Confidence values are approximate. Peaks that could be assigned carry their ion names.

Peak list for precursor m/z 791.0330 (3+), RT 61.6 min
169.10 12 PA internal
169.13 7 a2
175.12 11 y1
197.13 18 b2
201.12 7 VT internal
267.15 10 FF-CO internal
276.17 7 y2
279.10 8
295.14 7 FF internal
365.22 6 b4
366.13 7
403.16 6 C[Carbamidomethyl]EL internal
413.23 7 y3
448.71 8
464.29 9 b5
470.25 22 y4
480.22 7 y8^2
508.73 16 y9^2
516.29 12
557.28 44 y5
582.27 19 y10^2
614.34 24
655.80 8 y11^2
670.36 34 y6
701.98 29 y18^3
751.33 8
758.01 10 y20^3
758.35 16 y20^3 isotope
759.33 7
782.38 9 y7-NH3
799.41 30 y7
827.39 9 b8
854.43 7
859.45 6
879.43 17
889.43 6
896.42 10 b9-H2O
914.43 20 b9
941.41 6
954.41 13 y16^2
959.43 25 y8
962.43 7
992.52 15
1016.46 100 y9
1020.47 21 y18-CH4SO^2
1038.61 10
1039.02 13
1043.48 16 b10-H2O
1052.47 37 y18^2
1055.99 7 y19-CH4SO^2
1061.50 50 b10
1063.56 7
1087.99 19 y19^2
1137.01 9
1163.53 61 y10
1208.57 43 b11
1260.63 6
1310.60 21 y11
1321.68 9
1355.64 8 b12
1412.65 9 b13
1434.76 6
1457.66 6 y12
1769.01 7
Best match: VPAPVTM[Oxidation]DSFFFGC[Carbamidomethyl]ELSGHTR [99%]
Elemental formula: C105H155N27O32S2
Bond coverage: 18 of 20
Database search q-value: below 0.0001
Taxon: Homo sapiens

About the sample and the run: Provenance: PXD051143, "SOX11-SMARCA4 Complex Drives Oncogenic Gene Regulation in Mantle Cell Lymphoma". The biological material was derived from Homo sapiens. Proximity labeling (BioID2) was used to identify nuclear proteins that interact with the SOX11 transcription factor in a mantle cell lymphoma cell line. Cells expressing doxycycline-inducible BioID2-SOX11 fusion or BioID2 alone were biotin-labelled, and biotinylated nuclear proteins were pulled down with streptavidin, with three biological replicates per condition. Sample conditions: strain: JVM2; material: nuclear protein extract; genotype: BioID2 only (control); treatment: doxycycline 0.1 ug/mL and biotin 50 uM; time: 24 h; extract: streptavidin pull-down of biotinylated proteins. The protease used was trypsin. MS instrument: Orbitrap Fusion Lumos | fragmentation: HCD.